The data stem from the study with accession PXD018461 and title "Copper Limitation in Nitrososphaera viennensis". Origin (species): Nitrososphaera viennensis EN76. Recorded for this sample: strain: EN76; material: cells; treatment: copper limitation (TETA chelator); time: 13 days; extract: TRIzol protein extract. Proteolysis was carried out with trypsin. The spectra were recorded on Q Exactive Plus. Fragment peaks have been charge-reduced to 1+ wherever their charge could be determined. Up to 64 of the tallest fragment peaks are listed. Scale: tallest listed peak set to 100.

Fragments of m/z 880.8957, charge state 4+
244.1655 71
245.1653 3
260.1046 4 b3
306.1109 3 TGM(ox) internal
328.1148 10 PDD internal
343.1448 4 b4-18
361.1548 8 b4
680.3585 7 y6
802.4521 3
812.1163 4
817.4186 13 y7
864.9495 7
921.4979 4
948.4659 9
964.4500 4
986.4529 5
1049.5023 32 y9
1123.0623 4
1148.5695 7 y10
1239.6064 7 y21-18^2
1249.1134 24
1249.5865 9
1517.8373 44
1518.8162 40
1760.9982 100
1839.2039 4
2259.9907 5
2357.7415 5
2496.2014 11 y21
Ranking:
  AGMTGM(ox)DDTEPDDIKMKLDEYVTMHEAFSVK, probability 0.70
  AGMTGMDDTEPDDIKM(ox)KLDEYVTMHEAFSVK, probability 0.15
From protein: Uncharacterized protein (NVIE_027300, A0A060HVE3)